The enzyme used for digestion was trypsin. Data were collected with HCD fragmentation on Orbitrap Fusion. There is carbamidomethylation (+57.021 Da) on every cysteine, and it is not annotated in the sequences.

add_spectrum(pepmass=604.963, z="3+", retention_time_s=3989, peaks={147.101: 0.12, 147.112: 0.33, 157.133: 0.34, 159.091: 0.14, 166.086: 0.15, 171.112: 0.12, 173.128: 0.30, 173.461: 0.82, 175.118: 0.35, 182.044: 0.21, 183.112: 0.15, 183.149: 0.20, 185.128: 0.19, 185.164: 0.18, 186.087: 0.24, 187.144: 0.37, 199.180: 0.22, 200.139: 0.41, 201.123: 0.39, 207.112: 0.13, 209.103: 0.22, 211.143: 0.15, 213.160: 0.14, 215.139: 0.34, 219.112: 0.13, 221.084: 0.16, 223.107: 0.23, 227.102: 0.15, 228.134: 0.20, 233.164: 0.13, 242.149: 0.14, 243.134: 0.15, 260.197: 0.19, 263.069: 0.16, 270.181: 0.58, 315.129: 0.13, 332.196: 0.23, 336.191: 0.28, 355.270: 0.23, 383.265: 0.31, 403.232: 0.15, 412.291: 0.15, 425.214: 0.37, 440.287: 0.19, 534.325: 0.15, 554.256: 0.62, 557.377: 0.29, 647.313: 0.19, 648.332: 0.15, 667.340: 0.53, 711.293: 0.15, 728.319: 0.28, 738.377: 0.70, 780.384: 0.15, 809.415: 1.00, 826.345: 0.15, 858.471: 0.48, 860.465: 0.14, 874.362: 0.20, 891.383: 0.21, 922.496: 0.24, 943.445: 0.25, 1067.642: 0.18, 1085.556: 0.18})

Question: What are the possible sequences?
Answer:
1. ANEAAAEAYIAALEYSR: 99%

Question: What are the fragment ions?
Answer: 175.118 y1, 186.087 b2, 315.129 b3, 425.214 y3, 554.256 y4, 667.340 y5, 711.293 b8-NH3, 728.319 b8, 738.377 y6, 809.415 y7, 874.362 b9-NH3, 891.383 b9, 922.496 y8, 1085.556 y9